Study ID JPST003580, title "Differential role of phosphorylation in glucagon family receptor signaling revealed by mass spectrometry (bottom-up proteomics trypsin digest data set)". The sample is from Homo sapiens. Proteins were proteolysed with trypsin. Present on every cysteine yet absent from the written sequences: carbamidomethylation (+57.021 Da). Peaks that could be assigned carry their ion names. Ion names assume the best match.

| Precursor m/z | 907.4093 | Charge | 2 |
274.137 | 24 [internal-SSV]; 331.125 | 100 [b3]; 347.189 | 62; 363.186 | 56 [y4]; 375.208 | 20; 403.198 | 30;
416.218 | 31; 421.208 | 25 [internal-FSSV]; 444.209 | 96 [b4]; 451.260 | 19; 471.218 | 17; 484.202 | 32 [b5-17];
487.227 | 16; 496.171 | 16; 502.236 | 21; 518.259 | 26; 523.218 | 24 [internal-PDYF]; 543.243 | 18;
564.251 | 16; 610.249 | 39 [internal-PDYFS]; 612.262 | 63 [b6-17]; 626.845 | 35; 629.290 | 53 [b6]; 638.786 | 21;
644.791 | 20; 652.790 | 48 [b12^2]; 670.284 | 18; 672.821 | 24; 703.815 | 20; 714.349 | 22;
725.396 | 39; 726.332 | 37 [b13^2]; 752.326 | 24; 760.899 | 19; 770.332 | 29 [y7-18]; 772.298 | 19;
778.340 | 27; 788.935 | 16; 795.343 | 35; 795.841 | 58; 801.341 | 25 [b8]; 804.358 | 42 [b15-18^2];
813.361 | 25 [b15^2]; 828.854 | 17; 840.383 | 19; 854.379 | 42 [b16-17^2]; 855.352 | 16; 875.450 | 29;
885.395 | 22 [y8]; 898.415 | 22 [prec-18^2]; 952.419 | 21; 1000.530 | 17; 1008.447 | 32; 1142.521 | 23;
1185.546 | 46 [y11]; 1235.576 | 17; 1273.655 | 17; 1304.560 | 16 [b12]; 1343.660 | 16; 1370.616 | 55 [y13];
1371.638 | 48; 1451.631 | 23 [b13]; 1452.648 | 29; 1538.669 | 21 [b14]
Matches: {"SENLGQGDKPDYFSSVA": "99%"}
PTMs: none
Matched intensity: 49%
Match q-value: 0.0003
Source protein: Replication protein A 70 kDa DNA-binding subunit (RPA1, P27694)
Taxon: Homo sapiens
Measured neutral mass: 1812.804 Da
Peptide ends: one end was not made by the enzyme